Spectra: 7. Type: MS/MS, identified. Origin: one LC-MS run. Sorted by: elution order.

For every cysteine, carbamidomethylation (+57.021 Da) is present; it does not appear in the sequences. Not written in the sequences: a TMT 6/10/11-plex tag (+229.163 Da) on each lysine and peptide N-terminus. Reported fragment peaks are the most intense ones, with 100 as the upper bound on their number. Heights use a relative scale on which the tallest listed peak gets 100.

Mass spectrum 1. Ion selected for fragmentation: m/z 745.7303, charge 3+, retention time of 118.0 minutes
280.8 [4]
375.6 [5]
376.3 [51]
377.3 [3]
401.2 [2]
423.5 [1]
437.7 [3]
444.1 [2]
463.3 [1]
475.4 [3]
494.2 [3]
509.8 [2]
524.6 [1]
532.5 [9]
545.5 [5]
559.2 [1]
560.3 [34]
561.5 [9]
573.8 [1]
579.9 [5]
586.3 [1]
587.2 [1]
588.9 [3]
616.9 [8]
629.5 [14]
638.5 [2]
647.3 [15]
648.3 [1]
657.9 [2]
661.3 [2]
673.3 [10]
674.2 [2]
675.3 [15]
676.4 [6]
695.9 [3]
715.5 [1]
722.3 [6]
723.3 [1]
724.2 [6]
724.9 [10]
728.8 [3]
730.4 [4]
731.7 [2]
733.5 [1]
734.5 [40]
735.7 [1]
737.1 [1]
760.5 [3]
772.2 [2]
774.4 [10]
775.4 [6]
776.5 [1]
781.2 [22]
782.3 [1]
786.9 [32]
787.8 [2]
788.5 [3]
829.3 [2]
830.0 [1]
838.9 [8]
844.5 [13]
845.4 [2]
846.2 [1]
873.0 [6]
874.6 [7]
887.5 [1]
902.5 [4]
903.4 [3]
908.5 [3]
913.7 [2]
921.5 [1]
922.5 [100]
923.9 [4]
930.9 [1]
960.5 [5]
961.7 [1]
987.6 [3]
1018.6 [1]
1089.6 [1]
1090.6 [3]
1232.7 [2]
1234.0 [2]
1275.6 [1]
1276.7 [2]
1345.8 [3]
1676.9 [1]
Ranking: {"TLGCLPM(ox)ASVDGLDPSK": 0.98}
Mass error: -0.1 ppm
Cleavages seen: 10 of 16
Protein match: T-complex protein 1 subunit delta (PAPYR_8727, A0ABQ8UA52)
Fragment matches: 280.8 = y3++, 376.3 = y1+, 377.3 = y1+ isotope, 545.5 = b8++, 560.3 = y3+, 561.5 = y3+ isotope, 579.9 = b9-H2O++, 588.9 = b9++, 629.5 = b10-H2O++, 638.5 = b10++, 661.3 = b4+, 675.3 = y4+, 676.4 = y4+ isotope, 695.9 = b11++, 774.4 = b5+, 775.4 = b5+ isotope, 781.2 = b13++, 788.5 = y5+, 838.9 = b14++, 960.5 = y7+, 961.7 = y7+ isotope, 1089.6 = b8+, 1275.6 = b10+

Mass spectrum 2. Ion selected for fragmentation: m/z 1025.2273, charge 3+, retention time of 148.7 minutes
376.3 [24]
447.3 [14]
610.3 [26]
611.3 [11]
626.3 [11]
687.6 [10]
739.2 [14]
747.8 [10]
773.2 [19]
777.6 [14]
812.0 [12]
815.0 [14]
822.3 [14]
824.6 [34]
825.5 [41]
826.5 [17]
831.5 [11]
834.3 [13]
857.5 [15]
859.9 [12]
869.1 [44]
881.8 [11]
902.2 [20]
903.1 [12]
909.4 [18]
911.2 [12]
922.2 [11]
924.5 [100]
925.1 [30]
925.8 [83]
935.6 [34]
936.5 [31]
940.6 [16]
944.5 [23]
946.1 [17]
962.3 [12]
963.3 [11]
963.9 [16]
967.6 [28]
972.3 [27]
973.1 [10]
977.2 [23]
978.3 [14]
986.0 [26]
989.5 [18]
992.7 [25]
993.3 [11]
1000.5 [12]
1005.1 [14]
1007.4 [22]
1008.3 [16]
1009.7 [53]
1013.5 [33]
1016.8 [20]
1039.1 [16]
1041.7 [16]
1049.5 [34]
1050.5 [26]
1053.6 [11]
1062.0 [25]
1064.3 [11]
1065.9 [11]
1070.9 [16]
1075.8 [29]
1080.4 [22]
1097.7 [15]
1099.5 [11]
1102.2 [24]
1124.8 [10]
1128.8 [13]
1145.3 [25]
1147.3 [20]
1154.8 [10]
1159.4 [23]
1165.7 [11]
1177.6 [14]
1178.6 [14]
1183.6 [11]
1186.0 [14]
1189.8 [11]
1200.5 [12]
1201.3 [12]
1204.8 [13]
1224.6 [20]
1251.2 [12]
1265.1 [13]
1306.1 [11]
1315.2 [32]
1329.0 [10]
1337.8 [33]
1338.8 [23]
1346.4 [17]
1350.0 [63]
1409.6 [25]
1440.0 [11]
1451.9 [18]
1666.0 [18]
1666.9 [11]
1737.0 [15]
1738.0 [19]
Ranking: {"LVALAQVPSDDLTLACQNPVEYAK": 0.99}
Mass error: +1.0 ppm
Cleavages seen: 14 of 23
Protein match: Uncharacterized protein (PAPYR_6547, A0ABQ8UF06)
Fragment matches: 376.3 = y1+, 447.3 = y2+, 610.3 = y3+, 611.3 = y3+ isotope, 626.3 = b4+, 739.2 = y4+, 812.0 = y12++, 824.6 = b14-H2O++, 825.5 = b6+, 826.5 = b6+ isotope, 924.5 = b7+, 925.8 = y14++, 935.6 = y6+, 1013.5 = b17++, 1049.5 = y7+, 1050.5 = y7+ isotope, 1075.8 = y17++, 1177.6 = y8+, 1224.6 = y20++, 1337.8 = y9+, 1350.0 = b23++, 1451.9 = b12+, 1666.0 = b14+, 1666.9 = b14+ isotope, 1737.0 = b15+, 1738.0 = b15+ isotope

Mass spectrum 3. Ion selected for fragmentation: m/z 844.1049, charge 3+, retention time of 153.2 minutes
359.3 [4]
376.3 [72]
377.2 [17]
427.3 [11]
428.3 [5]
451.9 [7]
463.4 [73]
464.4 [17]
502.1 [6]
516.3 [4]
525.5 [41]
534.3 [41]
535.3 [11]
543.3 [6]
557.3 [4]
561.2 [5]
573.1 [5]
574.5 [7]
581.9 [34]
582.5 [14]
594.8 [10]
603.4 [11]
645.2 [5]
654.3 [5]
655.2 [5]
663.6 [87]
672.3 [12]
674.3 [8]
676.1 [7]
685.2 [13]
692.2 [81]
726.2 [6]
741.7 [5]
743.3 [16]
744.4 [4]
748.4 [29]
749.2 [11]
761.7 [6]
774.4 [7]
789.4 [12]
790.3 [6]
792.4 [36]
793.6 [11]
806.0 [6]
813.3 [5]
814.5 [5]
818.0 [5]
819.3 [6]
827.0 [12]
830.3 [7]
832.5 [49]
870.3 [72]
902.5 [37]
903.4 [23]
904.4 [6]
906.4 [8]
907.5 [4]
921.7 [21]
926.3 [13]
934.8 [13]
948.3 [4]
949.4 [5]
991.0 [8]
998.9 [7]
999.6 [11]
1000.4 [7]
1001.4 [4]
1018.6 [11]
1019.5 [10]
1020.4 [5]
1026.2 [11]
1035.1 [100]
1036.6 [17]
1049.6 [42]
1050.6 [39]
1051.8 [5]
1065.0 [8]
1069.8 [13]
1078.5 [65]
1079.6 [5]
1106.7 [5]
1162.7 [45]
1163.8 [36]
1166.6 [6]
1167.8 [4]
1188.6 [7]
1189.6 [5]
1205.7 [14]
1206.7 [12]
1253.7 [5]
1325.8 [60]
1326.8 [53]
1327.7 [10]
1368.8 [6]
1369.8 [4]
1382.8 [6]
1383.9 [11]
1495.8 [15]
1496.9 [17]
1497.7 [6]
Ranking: {"ESDIDLFLYGLNEEEASK": 0.99}
Mass error: +1.4 ppm
Cleavages seen: 15 of 17
Protein match: Ankyrin repeat protein (PAPYR_10338, A0ABQ8U654)
Fragment matches: 376.3 = y1+, 377.2 = y1+ isotope, 463.4 = y2+, 464.4 = y2+ isotope, 516.3 = y3-H2O+, 525.5 = b7++, 534.3 = y3+, 535.3 = y3+ isotope, 543.3 = b3-H2O+, 561.2 = b3+, 603.4 = y9++, 663.6 = b9++ or y4+, 674.3 = b4+, 685.2 = y10++, 692.2 = b10++, 741.7 = y11++, 748.4 = b11++, 774.4 = y5-H2O+, 789.4 = b5+, 790.3 = b5+ isotope, 792.4 = y5+, 793.6 = y5+ isotope, 870.3 = b13++, 902.5 = b6+, 903.4 = b6+ isotope, 921.7 = y6+, 934.8 = b14++, 1018.6 = y7-NH3+, 1049.6 = b7+, 1078.5 = b17++, 1162.7 = b8+, 1163.8 = b8+ isotope, 1205.7 = y9+, 1206.7 = y9+ isotope, 1325.8 = b9+, 1326.8 = b9+ isotope, 1368.8 = y10+, 1369.8 = y10+ isotope, 1382.8 = b10+, 1495.8 = b11+, 1496.9 = b11+ isotope

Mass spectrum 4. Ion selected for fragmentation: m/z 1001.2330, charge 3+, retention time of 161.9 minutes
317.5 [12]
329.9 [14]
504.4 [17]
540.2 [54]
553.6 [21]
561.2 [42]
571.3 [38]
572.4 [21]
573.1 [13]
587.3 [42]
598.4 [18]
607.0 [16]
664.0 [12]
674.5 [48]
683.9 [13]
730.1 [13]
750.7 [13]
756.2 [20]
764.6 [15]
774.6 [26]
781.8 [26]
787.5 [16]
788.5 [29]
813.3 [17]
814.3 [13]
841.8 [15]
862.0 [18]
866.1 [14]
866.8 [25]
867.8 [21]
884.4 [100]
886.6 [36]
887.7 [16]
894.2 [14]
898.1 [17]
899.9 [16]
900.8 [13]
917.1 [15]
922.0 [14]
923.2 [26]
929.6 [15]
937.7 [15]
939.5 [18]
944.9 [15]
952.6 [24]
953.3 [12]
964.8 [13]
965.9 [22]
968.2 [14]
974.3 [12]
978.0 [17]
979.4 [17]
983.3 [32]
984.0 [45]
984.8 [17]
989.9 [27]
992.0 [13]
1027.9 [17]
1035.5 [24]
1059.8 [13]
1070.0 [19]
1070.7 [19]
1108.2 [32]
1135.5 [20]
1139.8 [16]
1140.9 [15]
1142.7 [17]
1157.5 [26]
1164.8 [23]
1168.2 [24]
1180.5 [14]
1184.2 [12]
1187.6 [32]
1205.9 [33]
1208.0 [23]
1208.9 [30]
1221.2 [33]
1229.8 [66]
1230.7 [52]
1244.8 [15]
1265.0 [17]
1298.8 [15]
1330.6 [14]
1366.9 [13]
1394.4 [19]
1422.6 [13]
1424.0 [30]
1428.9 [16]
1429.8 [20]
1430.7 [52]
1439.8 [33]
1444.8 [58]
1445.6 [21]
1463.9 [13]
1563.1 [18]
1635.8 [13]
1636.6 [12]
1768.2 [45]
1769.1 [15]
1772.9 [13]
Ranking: {"ELDYLGDAVYAPVHPFVVILGGAK": 0.99}
Mass error: +1.4 ppm
Cleavages seen: 10 of 23
Protein match: Phosphoglycerate kinase (PGK, A0SNX2)
Fragment matches: 504.4 = y3+, 561.2 = y4+, 587.3 = b3+, 674.5 = y5+, 787.5 = y6+, 886.6 = y7+, 887.7 = y7+ isotope, 984.0 = y17++, 1035.5 = b7+, 1108.2 = b18++, 1164.8 = b19++, 1187.6 = b9-H2O+, 1221.2 = b20++, 1229.8 = y10+, 1230.7 = y10+ isotope, 1366.9 = y11+, 1439.8 = b11+, 1563.1 = y13+, 1635.8 = b13+, 1772.9 = b14+

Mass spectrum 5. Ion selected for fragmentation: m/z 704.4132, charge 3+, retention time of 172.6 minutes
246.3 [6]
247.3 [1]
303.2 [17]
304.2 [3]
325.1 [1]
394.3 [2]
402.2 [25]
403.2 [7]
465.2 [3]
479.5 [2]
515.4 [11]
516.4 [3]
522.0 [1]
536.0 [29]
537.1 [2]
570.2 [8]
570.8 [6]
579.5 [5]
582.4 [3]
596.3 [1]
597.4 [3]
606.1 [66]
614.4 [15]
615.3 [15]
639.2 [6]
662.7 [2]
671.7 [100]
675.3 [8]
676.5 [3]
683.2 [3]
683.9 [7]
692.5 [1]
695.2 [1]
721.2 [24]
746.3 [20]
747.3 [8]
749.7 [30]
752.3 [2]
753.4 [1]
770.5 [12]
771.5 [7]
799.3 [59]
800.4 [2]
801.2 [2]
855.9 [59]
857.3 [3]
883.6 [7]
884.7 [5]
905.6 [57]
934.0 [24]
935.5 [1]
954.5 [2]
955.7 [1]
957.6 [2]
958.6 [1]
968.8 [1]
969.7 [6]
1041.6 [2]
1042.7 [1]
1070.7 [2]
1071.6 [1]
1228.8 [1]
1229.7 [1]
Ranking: {"MNTVAPNLSALVGVLVGAR": 0.99}
Mass error: +2.0 ppm
Cleavages seen: 12 of 18
Protein match: Nucleolar protein 56 (PAPYR_10545, A0ABQ8UBD6)
Fragment matches: 246.3 = y2+, 303.2 = y3+, 402.2 = y4+, 403.2 = y4+ isotope, 515.4 = y5+, 516.4 = y5+ isotope, 536.0 = b8++, 579.5 = b9++, 597.4 = y6-NH3+, 606.1 = b10-H2O++, 614.4 = y6+, 615.3 = b10++, 671.7 = b11++, 683.9 = y14++, 721.2 = b12++, 746.3 = b5+, 747.3 = b5+ isotope, 749.7 = b13++, 770.5 = y8+, 771.5 = y8+ isotope, 799.3 = b14++, 855.9 = b15++, 883.6 = y9+, 884.7 = y9+ isotope, 934.0 = b17++, 957.6 = b7+, 958.6 = b7+ isotope, 1041.6 = y11+, 1042.7 = y11+ isotope

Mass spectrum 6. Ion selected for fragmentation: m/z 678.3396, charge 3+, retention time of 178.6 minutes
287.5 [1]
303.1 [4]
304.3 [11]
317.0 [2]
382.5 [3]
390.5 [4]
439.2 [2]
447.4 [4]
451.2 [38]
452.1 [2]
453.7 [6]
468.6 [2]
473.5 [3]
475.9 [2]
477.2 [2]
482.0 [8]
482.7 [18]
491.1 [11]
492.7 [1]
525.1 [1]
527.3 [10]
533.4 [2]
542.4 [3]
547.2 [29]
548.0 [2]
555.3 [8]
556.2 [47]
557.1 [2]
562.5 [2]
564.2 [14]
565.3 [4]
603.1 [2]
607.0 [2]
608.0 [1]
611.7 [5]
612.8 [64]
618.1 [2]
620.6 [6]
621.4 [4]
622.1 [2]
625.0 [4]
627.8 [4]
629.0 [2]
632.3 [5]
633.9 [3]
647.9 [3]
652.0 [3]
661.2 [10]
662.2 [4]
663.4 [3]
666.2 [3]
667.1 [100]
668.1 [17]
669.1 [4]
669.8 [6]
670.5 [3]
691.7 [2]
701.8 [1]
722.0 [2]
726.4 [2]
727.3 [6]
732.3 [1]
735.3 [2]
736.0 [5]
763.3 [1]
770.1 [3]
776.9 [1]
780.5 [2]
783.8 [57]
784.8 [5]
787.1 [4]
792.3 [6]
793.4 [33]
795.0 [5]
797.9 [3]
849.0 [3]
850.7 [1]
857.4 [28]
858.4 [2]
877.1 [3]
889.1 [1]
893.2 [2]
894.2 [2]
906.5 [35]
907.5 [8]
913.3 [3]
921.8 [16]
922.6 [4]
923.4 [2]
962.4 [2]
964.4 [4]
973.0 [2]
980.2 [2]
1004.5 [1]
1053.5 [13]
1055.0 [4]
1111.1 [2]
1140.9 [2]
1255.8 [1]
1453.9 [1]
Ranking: {"AM(ox)AIM(ox)NSFINDIFER": 0.99}
Mass error: +0.4 ppm
Cleavages seen: 7 of 14
Protein match: Histone H2B (PAPYR_3997, A0ABQ8UJD0)
Fragment matches: 304.3 = y2+, 451.2 = y3+, 452.1 = y3+ isotope, 453.7 = y7++, 491.1 = b7++, 527.3 = y8++, 555.3 = b8-H2O++, 564.2 = y4+ or b8++, 627.8 = y10++, 632.3 = b4+, 793.4 = y6+, 906.5 = y7+, 907.5 = y7+ isotope, 1053.5 = y8+

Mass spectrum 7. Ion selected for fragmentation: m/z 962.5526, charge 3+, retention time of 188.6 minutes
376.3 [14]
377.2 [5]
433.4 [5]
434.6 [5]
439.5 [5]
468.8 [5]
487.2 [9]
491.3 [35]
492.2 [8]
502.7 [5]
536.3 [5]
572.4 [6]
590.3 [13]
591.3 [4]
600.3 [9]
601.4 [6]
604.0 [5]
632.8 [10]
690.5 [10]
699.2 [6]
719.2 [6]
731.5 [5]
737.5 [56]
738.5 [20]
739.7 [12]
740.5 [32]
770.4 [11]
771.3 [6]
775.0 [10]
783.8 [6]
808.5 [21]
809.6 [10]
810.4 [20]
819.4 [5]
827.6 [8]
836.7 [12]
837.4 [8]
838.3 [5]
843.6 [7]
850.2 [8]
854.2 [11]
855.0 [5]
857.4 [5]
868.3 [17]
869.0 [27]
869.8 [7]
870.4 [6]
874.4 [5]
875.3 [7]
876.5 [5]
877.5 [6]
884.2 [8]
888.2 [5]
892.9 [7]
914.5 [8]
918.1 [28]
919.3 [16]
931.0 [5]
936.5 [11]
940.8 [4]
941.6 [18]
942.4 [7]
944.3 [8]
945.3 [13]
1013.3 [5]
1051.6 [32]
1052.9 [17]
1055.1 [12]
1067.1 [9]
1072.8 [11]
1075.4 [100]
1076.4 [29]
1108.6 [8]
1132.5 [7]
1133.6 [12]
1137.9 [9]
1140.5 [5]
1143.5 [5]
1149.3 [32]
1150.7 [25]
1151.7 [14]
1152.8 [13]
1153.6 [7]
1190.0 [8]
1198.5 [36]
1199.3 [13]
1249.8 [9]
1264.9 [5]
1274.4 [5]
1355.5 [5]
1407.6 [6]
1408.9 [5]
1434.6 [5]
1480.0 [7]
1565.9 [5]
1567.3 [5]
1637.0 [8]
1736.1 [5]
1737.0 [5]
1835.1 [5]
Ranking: {"GSILGLGNPLLDVSAVVDQAFVDK": 0.99}
Mass error: +1.5 ppm
Cleavages seen: 15 of 23
Protein match: Adenosine kinase (PAPYR_5694, A0ABQ8UGW6)
Fragment matches: 376.3 = y1+, 377.2 = y1+ isotope, 468.8 = y6++, 491.3 = y2+, 492.2 = y2+ isotope, 590.3 = y3+, 591.3 = y3+ isotope, 600.3 = b4+, 690.5 = b12++, 737.5 = y4+, 738.5 = y4+ isotope, 808.5 = y5+, 809.6 = y5+ isotope, 827.6 = b7+, 868.3 = y14++ or b16++, 918.1 = b17++, 936.5 = y6+, 941.6 = b8+, 942.4 = b8+ isotope, 1051.6 = y7+, 1075.4 = b20++, 1133.6 = y8-NH3+, 1150.7 = y8+, 1198.5 = b22++, 1249.8 = y9+, 1264.9 = b11+, 1565.9 = b14+, 1637.0 = b15+, 1736.1 = b16+, 1737.0 = b16+ isotope, 1835.1 = b17+

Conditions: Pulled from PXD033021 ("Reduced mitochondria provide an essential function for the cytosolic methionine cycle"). The material is from Paratrimastix pyriformis. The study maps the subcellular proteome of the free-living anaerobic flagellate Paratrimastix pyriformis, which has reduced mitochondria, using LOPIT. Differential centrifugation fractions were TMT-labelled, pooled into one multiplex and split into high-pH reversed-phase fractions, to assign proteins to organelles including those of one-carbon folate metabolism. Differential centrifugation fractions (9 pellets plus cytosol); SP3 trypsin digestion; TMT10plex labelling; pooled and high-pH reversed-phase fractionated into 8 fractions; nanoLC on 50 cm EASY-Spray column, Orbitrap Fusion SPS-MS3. The sample: material: cells; tmt channels: differential centrifugation subcellular fractions (LOPIT). Proteins were cut into peptides with trypsin. Fragment spectra were generated by CID and measured on Orbitrap Fusion. The fragment scans are low resolution (about ±0.5 m/z).